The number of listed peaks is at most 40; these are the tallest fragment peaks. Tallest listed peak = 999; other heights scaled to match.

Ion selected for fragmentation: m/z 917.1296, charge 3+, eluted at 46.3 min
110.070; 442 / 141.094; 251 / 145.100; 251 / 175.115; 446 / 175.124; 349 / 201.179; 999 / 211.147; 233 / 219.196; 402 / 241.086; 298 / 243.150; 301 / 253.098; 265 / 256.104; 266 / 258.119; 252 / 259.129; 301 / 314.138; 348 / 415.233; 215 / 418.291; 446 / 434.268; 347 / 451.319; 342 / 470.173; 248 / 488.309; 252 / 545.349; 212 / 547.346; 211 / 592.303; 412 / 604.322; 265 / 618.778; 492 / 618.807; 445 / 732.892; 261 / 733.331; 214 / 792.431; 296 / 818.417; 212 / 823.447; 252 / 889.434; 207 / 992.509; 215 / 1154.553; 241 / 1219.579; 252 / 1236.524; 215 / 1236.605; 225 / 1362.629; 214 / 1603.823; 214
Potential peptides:
1. [iTRAQ8plex]-IRC[Carbamidomethyl]EEEDVEMSEDAYTVLTR (low)
Observed mass: 2748.367 Da
Ion assignments: b1 418.291, y4 488.309, b7^2+ 618.807, y7 823.447, b5 992.509, y10 1154.553, b7-17 1219.579, b7 1236.605

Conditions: Sample from Rattus norvegicus. The sample: strain: Sprague-Dawley; material: whole brain tissue; time: 24 h after surgery; mixed groups: cecal ligation and puncture sepsis and sham surgery. Protease used: trypsin. Note that the instrument was TripleTOF 5600.